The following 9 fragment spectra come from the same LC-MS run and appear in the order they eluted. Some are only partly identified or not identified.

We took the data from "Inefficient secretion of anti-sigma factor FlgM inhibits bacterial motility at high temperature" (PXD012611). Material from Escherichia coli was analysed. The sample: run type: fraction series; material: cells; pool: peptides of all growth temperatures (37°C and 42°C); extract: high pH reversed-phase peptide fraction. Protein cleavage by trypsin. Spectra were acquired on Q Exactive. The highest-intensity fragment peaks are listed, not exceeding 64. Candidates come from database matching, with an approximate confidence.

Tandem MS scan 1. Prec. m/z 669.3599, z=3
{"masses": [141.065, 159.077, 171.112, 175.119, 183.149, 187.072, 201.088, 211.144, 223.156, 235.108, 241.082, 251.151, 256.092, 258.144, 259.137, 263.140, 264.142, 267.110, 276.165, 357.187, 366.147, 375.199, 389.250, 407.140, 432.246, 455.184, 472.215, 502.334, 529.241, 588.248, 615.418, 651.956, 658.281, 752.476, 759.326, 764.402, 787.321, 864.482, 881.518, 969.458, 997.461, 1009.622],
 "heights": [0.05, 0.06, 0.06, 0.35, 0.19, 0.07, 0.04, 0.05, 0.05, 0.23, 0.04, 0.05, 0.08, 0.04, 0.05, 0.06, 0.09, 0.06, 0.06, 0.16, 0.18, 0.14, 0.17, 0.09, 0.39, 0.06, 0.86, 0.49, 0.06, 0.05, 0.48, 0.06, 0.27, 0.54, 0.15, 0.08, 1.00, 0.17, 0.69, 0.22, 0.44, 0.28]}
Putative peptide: not identified

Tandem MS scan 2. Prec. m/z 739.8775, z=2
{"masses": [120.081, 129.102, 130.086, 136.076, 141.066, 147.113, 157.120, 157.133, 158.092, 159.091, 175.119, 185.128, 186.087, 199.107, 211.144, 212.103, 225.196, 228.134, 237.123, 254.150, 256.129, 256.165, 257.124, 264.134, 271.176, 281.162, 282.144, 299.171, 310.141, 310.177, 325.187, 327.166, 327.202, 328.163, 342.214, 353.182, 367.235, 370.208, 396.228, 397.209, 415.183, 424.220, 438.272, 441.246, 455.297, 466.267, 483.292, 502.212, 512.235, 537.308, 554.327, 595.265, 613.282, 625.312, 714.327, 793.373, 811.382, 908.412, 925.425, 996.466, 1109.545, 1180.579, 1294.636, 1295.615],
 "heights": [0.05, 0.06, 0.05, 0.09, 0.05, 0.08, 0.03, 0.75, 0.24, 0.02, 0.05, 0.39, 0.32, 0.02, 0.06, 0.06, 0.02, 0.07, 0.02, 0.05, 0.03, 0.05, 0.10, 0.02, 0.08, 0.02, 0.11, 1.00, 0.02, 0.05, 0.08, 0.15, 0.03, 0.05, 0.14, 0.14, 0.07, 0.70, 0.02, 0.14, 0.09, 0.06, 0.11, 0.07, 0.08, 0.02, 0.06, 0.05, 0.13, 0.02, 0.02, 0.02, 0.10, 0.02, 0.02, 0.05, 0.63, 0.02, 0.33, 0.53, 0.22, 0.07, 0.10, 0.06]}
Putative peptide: no peptide assigned

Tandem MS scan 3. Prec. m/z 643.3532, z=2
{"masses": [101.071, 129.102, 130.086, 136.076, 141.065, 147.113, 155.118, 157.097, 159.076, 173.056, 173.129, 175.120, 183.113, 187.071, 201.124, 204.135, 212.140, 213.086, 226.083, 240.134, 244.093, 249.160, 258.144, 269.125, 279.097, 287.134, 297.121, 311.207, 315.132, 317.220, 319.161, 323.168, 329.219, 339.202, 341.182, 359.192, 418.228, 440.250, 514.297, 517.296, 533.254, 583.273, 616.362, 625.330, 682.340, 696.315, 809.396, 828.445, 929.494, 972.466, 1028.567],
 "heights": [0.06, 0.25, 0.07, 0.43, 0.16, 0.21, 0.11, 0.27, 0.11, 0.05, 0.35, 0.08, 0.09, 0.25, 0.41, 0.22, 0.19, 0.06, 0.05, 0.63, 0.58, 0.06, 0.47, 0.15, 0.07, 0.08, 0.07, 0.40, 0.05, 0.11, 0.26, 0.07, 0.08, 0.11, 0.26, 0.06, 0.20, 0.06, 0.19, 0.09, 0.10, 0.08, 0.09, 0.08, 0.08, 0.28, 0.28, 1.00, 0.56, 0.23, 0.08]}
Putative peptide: no reliable match
Several fragments fit a peptide of similar m/z: ADGAYLYDVDGK, charge 2, m/z 643.80; its peaks: 147.113 = y1, 187.071 = b2, 204.135 = y2, 244.093 = b3, 315.132 = b4, 319.161 = y3, 418.228 = y4, 533.254 = y5, 696.315 = y6, 972.466 = y8

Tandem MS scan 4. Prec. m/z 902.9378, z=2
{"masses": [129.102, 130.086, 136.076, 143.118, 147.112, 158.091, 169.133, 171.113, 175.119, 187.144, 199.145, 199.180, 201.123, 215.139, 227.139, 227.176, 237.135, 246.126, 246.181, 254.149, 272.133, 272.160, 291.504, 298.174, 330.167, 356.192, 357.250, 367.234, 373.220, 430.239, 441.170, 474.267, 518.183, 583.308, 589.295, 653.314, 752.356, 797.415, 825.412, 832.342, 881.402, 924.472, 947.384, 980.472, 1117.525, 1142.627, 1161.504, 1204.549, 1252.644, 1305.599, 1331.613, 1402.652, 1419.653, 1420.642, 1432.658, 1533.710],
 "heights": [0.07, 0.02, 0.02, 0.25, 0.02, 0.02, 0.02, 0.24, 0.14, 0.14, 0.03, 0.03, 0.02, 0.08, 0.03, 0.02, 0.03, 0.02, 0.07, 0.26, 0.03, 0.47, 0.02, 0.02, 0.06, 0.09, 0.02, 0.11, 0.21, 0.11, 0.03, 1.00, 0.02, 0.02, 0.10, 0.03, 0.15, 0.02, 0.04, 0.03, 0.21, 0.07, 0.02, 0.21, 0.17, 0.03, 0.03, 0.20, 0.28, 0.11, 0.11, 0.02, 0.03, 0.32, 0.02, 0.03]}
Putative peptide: not identified

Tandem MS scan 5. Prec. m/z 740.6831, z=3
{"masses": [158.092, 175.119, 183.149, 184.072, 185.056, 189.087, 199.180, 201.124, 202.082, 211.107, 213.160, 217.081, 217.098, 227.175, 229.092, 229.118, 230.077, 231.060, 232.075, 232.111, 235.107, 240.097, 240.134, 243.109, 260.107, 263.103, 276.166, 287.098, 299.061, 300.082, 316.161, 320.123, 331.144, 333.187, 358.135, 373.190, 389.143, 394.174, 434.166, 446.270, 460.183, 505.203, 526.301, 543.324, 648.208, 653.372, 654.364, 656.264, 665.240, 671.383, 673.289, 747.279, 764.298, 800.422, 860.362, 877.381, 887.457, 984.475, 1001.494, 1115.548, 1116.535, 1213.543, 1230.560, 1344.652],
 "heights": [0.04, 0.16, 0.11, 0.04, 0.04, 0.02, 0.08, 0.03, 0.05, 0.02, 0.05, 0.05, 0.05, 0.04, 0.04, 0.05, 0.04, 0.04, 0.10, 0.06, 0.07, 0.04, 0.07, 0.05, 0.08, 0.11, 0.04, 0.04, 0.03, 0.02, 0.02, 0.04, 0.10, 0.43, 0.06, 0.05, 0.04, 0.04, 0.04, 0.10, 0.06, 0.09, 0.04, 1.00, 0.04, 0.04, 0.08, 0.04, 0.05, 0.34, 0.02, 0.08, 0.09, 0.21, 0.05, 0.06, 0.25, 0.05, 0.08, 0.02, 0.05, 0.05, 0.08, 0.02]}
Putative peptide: no reliable match

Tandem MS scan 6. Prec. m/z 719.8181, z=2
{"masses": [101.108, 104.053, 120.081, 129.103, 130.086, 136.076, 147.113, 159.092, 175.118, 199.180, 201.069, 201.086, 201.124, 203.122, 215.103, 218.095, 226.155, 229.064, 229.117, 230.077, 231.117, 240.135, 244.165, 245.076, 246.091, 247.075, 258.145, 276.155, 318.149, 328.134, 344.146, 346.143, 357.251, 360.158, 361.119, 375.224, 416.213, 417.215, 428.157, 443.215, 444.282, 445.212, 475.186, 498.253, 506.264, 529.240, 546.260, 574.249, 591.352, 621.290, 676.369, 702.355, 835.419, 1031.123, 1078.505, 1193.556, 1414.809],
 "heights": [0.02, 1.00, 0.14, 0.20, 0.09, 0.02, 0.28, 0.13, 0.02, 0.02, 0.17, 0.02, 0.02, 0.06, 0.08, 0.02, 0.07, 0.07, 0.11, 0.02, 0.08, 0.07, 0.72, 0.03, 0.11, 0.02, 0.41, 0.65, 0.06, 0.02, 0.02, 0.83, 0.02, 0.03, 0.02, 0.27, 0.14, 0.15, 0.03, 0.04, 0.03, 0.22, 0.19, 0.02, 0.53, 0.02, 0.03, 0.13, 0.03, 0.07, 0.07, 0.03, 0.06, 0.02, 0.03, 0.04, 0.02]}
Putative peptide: no reliable match

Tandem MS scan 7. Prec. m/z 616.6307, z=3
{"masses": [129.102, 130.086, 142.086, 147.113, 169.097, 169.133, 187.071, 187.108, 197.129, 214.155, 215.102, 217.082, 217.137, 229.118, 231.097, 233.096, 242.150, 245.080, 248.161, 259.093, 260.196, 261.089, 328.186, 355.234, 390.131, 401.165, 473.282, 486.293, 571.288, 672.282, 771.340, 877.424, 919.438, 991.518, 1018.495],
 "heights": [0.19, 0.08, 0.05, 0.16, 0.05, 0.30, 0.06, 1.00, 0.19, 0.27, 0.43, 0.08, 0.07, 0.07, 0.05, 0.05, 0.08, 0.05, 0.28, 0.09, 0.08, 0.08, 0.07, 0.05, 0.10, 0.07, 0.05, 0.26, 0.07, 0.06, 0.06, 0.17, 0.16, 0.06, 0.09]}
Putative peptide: not identified

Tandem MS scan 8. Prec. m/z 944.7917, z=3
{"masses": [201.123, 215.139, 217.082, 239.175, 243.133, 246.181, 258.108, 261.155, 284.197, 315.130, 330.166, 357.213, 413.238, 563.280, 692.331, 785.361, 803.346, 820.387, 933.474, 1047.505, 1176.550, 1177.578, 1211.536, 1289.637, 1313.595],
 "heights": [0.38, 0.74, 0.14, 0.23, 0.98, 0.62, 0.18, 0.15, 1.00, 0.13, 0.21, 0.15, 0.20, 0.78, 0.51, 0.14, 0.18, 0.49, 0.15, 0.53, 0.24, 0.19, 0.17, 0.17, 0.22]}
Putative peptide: no reliable match

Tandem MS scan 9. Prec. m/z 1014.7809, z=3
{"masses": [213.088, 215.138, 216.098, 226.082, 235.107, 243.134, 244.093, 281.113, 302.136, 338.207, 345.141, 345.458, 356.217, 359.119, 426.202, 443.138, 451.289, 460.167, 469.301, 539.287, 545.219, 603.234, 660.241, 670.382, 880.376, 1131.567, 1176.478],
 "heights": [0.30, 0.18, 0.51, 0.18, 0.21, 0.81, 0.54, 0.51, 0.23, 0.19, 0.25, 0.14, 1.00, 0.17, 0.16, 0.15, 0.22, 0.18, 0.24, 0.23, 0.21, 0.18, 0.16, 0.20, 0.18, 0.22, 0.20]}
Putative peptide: no reliable match